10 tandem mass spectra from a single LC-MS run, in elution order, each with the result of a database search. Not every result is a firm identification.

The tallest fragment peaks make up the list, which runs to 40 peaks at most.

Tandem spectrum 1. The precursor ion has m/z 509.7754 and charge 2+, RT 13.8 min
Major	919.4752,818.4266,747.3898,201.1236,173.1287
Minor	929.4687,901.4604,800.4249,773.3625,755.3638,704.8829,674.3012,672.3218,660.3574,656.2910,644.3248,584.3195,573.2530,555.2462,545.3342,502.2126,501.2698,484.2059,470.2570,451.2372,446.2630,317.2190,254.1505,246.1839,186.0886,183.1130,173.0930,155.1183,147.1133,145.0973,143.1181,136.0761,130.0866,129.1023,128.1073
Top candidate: VTASDVEAVK (confidence 99%)
PTMs: none
Matched peaks: y8 at 818.4266; y9 at 919.4752; y7 at 747.3898; a2 at 173.1287; b2 at 201.1236; b2-H2O at 183.1130; y5 at 545.3342; y6 at 660.3574; y3 at 317.2190; int. TA-CO at 145.0973; int. TA at 173.0930; b3-H2O at 254.1505; y4 at 446.2630; y1 at 147.1133; y1-H2O at 129.1023; y9-H2O^2 at 451.2372; y9-H2O at 901.4604; y2 at 246.1839; y1-NH3 at 130.0866; b8-H2O at 755.3638; b8 at 773.3625

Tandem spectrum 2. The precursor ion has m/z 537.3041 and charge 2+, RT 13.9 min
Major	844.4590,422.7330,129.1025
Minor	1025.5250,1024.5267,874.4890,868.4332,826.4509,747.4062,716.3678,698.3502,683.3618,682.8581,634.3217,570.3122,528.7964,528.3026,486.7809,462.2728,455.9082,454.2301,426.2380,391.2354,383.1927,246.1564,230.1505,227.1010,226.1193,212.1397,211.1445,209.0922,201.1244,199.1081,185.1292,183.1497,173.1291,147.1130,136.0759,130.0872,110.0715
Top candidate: TKPIGDAPFK (confidence 99%)
PTMs: none
Matched peaks: y1-H2O at 129.1025; y8 at 844.4590; y8^2 at 422.7330; y6 at 634.3217; b2 at 230.1505; y3 at 391.2354; y4 at 462.2728; y7 at 747.4062; int. PI-CO at 183.1497; b2-H2O at 212.1397; y1 at 147.1130; int. PIGDA at 454.2301; int. PIGD at 383.1927; y1-NH3 at 130.0872; int. PI at 211.1445; y8-H2O at 826.4509; y9^2 at 486.7809; precursor-H2O^2 at 528.3026; precursor-NH3^2 at 528.7964

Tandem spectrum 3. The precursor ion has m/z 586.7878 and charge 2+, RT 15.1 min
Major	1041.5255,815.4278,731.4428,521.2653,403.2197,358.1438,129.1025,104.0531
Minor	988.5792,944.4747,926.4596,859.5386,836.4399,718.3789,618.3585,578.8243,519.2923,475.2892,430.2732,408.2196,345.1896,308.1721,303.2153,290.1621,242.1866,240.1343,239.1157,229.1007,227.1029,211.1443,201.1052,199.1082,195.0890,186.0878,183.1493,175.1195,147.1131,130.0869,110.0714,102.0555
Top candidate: MPEPNETNLK (confidence 99%)
PTMs: none
Matched peaks: y7 at 815.4278; y1-H2O at 129.1025; b3 at 358.1438; Imm-M at 104.0531; y9 at 1041.5255; y9^2 at 521.2653; int. PE at 227.1029; y8 at 944.4747; y7^2 at 408.2196; int. PE-CO at 199.1082; y1 at 147.1131; y2-H2O at 242.1866; b2 at 229.1007; a2 at 201.1052; y8-H2O at 926.4596; y4 at 475.2892; Imm-E at 102.0555; y1-NH3 at 130.0869; y6 at 718.3789

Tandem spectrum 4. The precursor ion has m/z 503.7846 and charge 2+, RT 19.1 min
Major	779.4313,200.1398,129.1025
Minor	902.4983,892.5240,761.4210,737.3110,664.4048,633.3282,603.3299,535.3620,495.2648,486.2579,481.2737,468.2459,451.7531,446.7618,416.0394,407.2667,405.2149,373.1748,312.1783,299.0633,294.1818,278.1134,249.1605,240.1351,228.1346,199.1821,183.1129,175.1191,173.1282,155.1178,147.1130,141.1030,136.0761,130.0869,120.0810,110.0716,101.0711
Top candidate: NIDEKLFK (confidence 99%)
PTMs: none
Matched peaks: y6 at 779.4313; a2 at 200.1398; y1-H2O at 129.1025; int. IDEK at 486.2579; y1 at 147.1130; y5 at 664.4048; b2 at 228.1346; y3 at 407.2667; Imm-F at 120.0810; y7^2 at 446.7618; y2 at 294.1818; y1-NH3 at 130.0869; y7 at 892.5240; y6-H2O at 761.4210; y4 at 535.3620; int. DEK at 373.1748; precursor-NH3^2 at 495.2648

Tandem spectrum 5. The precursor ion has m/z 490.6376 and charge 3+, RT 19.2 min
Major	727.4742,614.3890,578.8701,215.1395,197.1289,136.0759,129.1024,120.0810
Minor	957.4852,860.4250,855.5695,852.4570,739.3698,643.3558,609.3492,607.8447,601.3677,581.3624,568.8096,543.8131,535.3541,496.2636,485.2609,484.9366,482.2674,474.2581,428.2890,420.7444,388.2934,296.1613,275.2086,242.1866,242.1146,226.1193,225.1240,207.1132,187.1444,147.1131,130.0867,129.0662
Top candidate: EIASTLKPLEIKK (confidence 99%)
PTMs: none
Matched peaks: y1-H2O at 129.1024; y11^2 at 614.3890; y6 at 727.4742; y10^2 at 578.8701; a2 at 215.1395; y1 at 147.1131; y9^2 at 535.3541; b8^2 at 420.7444; y7 at 855.5695; b2-H2O at 225.1240; y1-NH3 at 130.0867; int. LK at 242.1866; y2 at 275.2086; b3-H2O at 296.1613; y7^2 at 428.2890; y3 at 388.2934

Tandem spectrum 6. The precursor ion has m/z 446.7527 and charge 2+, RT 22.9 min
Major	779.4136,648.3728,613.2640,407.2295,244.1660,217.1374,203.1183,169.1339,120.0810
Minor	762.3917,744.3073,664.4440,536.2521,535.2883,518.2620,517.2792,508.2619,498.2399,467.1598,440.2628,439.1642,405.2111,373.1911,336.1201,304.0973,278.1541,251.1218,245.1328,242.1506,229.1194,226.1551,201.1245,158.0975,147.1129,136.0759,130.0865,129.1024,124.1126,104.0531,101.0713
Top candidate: IMLQYPK (confidence 99%)
PTMs: none
Matched peaks: y5 at 648.3728; y6 at 779.4136; a2 at 217.1374; y2 at 244.1660; y3 at 407.2295; int. MLQ at 373.1911; b2 at 245.1328; int. LQ at 242.1506; Imm-Y at 136.0759; y1 at 147.1129; y4 at 535.2883; Imm-M at 104.0531; y1-H2O at 129.1024; y4-NH3 at 518.2620; int. MLQY at 536.2521; int. LQY at 405.2111; y2-H2O at 226.1551; y1-NH3 at 130.0865; y4-H2O at 517.2792; Imm-Q at 101.0713; y6-NH3 at 762.3917

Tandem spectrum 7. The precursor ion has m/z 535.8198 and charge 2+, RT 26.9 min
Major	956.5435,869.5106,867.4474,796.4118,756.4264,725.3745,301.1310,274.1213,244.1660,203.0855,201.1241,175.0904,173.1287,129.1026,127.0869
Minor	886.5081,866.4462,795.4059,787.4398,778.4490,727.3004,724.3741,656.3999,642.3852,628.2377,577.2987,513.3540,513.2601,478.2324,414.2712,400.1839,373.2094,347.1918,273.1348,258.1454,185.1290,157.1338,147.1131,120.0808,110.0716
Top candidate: AIVMVIAPEK (confidence 90%); or LSINEVGIPK picked at isotope +1 (confidence 5%)
PTMs: none
Matched peaks, taking the likeliest candidate: y1-H2O at 129.1026; y3 at 373.2094; y1 at 147.1131; a2 at 157.1338; b2 at 185.1290; y6 at 656.3999; y8 at 886.5081; y7 at 787.4398; y2-H2O at 258.1454
Probable co-eluting peptide: AMAAFVMAEK [z=2] - b2 at 203.0855; b3 at 274.1213; y3 at 347.1918; y4 at 478.2324; y5 at 577.2987; y6 at 724.3741; y7 at 795.4059; y8 at 866.4462

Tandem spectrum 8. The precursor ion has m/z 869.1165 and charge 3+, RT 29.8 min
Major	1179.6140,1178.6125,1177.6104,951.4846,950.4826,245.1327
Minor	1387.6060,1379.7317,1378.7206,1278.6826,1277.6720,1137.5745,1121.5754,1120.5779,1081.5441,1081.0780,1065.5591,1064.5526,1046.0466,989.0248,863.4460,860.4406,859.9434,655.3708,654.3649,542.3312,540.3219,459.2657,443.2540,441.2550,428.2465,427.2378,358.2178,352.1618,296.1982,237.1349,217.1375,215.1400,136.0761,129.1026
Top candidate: VSEEAIDFIKKHAGGTGSFVRVEE (confidence 60%)
Matched peaks: b12-H2O at 1379.7317; y18^2 at 989.0248; precursor-NH3^3 at 863.4460; y11 at 1137.5745; y20^2 at 1081.0780
Probable co-eluting peptide: MIITVGGLPGTGTTTTSK [z=2] - b2 at 245.1327; b3 at 358.2178; b4 at 459.2657; y10 at 950.4826; y12 at 1120.5779; y13 at 1177.6104

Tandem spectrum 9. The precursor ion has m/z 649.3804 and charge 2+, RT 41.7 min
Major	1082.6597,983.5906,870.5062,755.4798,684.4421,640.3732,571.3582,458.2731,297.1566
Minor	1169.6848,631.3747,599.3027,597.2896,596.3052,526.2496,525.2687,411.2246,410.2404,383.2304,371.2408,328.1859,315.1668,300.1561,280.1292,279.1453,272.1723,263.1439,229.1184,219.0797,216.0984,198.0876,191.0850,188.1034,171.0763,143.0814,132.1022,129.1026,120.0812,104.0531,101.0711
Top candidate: QSVIDAILSVPR (confidence 50%); or QSVIDALLSVPR (confidence 50%)
Matched peaks, taking the likeliest candidate: y8 at 870.5062; precursor-H2O^2 at 640.3732; y9 at 983.5906; y7 at 755.4798; y5 at 571.3582; y6 at 684.4421; y10 at 1082.6597; y4 at 458.2731; b3-H2O at 297.1566; b3 at 315.1668; b2 at 216.0984; y2 at 272.1723; b2-H2O at 198.0876; b5-NH3 at 526.2496; b6-NH3 at 597.2896; y11 at 1169.6848; int. ID at 229.1184; b5-H2O at 525.2687; b4-NH3 at 411.2246; int. VID at 328.1859; a1 at 101.0711; y3 at 371.2408; int. IDA at 300.1561; a2 at 188.1034; b4-H2O at 410.2404; b6-H2O at 596.3052

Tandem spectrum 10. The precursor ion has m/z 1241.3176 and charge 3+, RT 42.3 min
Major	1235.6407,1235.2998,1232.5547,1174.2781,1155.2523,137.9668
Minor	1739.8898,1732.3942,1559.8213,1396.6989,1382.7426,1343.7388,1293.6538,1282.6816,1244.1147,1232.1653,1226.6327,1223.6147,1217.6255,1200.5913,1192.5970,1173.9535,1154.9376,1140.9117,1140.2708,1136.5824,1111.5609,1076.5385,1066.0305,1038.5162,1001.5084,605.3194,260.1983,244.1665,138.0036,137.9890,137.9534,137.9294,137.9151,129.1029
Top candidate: TTTGQEKNVAESLASRAEKENLEVFSILATEDLK (confidence 60%)
Matched peaks: precursor-NH3^3 at 1235.6407; precursor-H2O^3 at 1235.2998; y2 at 260.1983; y1-H2O at 129.1029; b19^2 at 1001.5084; b24^2 at 1293.6538; b23^2 at 1244.1147; b20^2 at 1066.0305; y5 at 605.3194

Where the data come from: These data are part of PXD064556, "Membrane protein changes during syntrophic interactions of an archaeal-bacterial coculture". Species listed for the study: Nitratidesulfovibrio vulgaris str. Hildenborough and Methanococcus maripaludis S2. Conditions of this sample: treatment: monoculture; material: whole cells; medium: CCMA medium, anaerobic, 37 °C; time: stationary phase. Digestion: trypsin. Mass spectrometer: Orbitrap Exploris 480. Fragmentation method: HCD.